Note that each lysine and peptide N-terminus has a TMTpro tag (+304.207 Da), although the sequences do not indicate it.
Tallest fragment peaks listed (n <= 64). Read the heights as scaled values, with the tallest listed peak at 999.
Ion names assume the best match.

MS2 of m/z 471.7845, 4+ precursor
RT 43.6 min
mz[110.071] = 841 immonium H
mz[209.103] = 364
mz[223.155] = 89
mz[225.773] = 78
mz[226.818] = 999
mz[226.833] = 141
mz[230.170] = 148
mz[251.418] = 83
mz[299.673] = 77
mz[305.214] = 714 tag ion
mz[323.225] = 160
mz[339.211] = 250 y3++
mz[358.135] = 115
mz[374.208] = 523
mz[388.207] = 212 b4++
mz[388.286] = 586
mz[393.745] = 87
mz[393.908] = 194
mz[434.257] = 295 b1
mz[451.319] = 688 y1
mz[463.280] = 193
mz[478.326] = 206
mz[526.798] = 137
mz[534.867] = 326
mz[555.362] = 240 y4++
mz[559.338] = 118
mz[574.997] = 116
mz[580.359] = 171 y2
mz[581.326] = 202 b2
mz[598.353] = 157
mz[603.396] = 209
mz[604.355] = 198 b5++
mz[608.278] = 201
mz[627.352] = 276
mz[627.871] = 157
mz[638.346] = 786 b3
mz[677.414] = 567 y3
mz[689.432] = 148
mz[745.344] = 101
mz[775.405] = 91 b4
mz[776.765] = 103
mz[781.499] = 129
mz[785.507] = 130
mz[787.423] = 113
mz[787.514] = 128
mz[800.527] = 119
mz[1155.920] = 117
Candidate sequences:
1) EFGHKPEK - 99%
Chemical formula: C68[13C]21H141N15[15N]6O22
Calculated mass: 1883.1087 Da
Share of listed intensity explained: 43%
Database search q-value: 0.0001
Source protein: Putative uroporphyrin-III C-methyltransferase (Bd0515, Q6MQF5)
Location: 53-60
Residues whose order the peaks leave open: none

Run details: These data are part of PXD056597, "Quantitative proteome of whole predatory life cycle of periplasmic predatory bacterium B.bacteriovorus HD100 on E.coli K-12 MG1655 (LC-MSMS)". The sample was prepared from Bdellovibrio bacteriovorus HD100. Protease: trypsin. Which instrument? Orbitrap Fusion Lumos.